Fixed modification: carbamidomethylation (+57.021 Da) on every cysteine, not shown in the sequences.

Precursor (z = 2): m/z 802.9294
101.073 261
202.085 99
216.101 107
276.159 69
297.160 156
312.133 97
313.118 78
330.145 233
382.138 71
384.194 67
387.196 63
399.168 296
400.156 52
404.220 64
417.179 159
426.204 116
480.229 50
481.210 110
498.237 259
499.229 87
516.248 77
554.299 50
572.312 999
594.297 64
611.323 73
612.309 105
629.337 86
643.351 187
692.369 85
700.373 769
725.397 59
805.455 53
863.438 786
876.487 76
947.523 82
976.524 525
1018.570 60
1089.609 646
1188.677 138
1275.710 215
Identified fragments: 276.16 (y2); 404.22 (y3); 572.31 (y5); 643.35 (y6); 700.37 (y7); 863.44 (y8); 976.52 (y9); 1089.61 (y10); 1188.68 (y11); 1275.71 (y12); 202.09 (b2); 330.15 (b3); 417.18 (b4); 516.25 (b5); 629.34 (b6); 387.20 (y3-NH3); 554.30 (y5-H2O); 312.13 (b3-H2O); 313.12 (b3-NH3); 399.17 (b4-H2O); 400.16 (b4-NH3); 498.24 (b5-H2O); 611.32 (b6-H2O); 612.31 (b6-NH3); 725.40 (b7-NH3); 216.10 (internal SQ); 297.16 (internal PAQ); 426.20 (internal PAQE); 101.07 (Imm-Q)
Proposed peptide: NSQSVLLYGAPAQEK [99%]
Mods: none | Calculated monoisotopic mass: 1603.8206 Da | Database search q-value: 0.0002 | Source protein: Toxic anion resistance protein (yaaN, A0A1D2LUV1) | Position in protein: 69-83 | Taxon: Brochothrix thermosphacta | Observed mass: 1603.844 Da
Likely also present: ITDEQAAALGSSLNSK, 2+, precursor 802.92. Ions: 692.37 (y7); 805.46 (y8); 876.49 (y9); 947.52 (y10); 1018.57 (y11)

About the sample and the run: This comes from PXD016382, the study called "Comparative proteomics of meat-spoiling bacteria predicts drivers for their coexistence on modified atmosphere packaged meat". Conditions of this sample: material: bacterial cells; medium: meat simulation medium; time: exponential growth phase. Digestion: trypsin. Spectra were acquired by HCD fragmentation; the instrument was Q Exactive HF-X.